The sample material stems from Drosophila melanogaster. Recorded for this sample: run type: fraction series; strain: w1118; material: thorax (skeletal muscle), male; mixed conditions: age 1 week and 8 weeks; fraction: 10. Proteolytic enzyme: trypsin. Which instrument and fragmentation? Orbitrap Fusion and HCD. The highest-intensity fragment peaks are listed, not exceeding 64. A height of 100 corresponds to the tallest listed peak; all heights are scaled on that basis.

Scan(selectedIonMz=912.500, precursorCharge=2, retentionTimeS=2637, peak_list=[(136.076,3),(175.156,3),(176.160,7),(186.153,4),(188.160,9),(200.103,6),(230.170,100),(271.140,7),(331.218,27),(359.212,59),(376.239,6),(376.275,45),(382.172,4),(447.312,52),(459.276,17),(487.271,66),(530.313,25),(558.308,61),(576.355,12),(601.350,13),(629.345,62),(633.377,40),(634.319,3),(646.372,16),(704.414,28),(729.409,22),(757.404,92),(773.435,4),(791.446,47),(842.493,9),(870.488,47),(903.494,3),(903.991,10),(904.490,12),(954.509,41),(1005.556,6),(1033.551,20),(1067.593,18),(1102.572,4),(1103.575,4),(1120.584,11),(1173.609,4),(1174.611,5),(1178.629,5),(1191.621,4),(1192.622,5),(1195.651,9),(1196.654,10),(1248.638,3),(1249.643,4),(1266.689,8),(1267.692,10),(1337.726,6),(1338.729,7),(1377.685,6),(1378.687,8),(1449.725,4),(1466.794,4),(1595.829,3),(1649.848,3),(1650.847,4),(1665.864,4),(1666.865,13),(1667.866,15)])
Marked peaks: 376.275 is y1 +K[+229.1629], 447.312 is y2 +A, 576.355 is y3 +E, 633.377 is y4 +G, 704.414 is y5 +A, 791.446 is y6 +S, 954.509 is y7 +Y, 1067.593 is y8 +L, 1195.651 is y9 +Q, 1266.689 is y10 +A, 1337.726 is y11 +A, 359.212 is b1 +[+229.1629]-E, 487.271 is b2 +Q, 558.308 is b3 +A, 629.345 is b4 +A, 757.404 is b5 +Q, 870.488 is b6 +L, 1033.551 is b7 +Y, 1120.584 is b8 +S, 1191.621 is b9 +A, 1248.638 is b10 +G, 1377.685 is b11 +E, 773.435 is y6-H2O, 1178.629 is y9-NH3, 1102.572 is b8-H2O, 1173.609 is b9-H2O, 331.218 is a1, 459.276 is a2, 530.313 is a3, 601.350 is a4, 729.409 is a5, 842.493 is a6, 1005.556 is a7, 903.494 is prec-H2O++, 903.991 is prec-NH3++, 200.103 is int(QA), 271.140 is int(QAA), 136.076 is Imm-Y, 230.170 is cleaved tag, 904.490 is prec-NH3++ 13C, 1103.575 is b8-H2O 13C, 1174.611 is b9-H2O 13C, 1192.622 is b9 13C, 1196.654 is y9 13C, 1249.643 is b10 13C, 1267.692 is y10 13C, 1338.729 is y11 13C, 1378.687 is b11 13C
Candidate: [+229.1629]-EQAAQLYSAGEAK[+229.1629]
Assignment confidence: firm, 99%
Lower-ranked matches: -
Modified residues: a TMT 6/10/11-plex tag on the N-terminus and a TMT 6/10/11-plex tag on K13
Theoretical neutral mass: 1822.9831 Da
Bond coverage: 12 of 12
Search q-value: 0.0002
Protein: Annexin B10 (AnxB10, P22465)
Residues: 175-187
Protein's organism: Drosophila melanogaster
Measured neutral mass: 1822.985 Da
Residues the ladder does not order: none